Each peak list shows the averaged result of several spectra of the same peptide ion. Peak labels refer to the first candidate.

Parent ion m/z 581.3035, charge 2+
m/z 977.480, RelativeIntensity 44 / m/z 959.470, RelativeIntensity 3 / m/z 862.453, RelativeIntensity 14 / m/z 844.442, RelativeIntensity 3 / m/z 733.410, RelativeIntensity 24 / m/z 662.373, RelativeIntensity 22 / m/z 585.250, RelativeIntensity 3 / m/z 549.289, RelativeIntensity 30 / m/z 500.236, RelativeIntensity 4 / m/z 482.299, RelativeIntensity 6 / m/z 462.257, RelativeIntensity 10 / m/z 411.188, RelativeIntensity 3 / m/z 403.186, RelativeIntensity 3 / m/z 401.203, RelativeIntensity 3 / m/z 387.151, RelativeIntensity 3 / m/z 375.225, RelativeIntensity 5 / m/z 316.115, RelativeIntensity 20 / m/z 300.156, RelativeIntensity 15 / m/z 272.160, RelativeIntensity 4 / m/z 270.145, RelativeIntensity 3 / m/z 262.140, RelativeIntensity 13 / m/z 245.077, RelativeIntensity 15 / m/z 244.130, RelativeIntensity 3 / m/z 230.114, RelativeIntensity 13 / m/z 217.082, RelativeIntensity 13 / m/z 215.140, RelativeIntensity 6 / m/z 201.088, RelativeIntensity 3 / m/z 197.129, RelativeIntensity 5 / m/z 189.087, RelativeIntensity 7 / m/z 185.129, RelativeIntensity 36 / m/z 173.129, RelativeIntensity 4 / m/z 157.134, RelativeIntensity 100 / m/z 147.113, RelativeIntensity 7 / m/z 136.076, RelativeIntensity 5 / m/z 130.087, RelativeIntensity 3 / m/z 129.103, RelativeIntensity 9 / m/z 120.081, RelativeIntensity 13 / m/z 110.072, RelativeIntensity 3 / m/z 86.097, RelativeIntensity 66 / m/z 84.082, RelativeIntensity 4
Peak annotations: 147.113 y1 +K; 262.140 y2 +D; 375.225 y3 +I; 462.257 y4 +S; 549.289 y5 +S; 662.373 y6 +I; 733.410 y7 +A; 862.453 y8 +E; 977.480 y9 +D; 185.129 b2 +AL; 300.156 b3 +D; 500.236 b5 +EA; 129.103 y1-H2O; 130.087 y1-NH3; 244.130 y2-H2O; 844.442 y8-H2O; 959.470 y9-H2O; 411.188 b4-H2O; 157.134 a2; 272.160 a3; 201.088 int. EA; 217.082 int. DE-CO; 245.077 int. DE; 316.115 int. DEA; 401.203 int. EAIS; 403.186 int. SSID; 84.082 Imm-K-NH3; 86.097 Imm-L/I
Likeliest peptide: ALDEAISSIDK (0.99)
Elemental formula: C49H84N12O20 | Bonds covered: 9 of 10 | Residues whose order the peaks leave open: A1-L2

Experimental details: The sample analysed here came from Escherichia coli. Fragmentation = HCD.